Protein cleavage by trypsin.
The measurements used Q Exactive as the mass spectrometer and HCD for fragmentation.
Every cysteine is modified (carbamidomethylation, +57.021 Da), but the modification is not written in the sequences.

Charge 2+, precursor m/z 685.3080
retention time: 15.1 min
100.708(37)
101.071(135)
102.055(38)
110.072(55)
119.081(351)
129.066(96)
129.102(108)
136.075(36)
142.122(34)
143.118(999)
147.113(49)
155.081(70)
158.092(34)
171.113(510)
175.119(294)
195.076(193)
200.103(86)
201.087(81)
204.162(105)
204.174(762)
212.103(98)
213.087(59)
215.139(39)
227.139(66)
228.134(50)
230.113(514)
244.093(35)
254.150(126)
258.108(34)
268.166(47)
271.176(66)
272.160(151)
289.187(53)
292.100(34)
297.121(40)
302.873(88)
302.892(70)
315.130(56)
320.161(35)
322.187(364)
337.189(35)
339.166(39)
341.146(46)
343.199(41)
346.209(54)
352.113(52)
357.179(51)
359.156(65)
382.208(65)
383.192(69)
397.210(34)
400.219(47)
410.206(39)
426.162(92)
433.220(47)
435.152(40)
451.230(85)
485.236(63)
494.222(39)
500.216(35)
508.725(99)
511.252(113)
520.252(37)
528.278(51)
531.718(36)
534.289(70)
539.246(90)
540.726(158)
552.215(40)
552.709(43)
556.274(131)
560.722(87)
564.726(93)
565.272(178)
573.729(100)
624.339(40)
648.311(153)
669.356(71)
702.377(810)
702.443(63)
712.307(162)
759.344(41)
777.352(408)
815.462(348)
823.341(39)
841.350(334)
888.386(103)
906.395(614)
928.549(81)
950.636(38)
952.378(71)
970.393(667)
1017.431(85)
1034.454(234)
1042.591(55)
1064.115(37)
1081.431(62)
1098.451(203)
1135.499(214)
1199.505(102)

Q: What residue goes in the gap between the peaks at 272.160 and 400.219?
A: Subtraction gives 128.059, which matches the residue mass of glutamine (Q) (128.059).

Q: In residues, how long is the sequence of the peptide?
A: It has 11 residues.

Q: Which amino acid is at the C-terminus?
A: It is arginine (R).

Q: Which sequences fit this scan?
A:
1. GITQEQ(deam)M(ox)NEFR, high, 99%

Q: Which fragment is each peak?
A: 101.071 [Imm-Q]; 102.055 [Imm-E]; 143.118 [a2]; 158.092 [y1-NH3]; 171.113 [b2]; 175.119 [y1]; 254.150 [b3-H2O]; 272.160 [b3]; 322.187 [y2]; 341.146 [TQE-H2O internal]; 343.199 [ITQ internal]; 359.156 [TQE internal]; 382.208 [b4-H2O]; 383.192 [b4-NH3]; 400.219 [b4]; 433.220 [y3-H2O]; 451.230 [y3]; 511.252 [b5-H2O]; 540.726 [y8-H2O^2+]; 565.272 [y4]; 648.311 [y5-CH4SO]; 712.307 [y5]; 777.352 [y6-CH4SO]; 823.341 [y6-H2O]; 841.350 [y6]; 906.395 [y7-CH4SO]; 952.378 [y7-H2O]; 970.393 [y7]; 1034.454 [y8-CH4SO]; 1081.431 [y8-NH3]; 1098.451 [y8]; 1135.499 [y9-CH4SO]; 1199.505 [y9]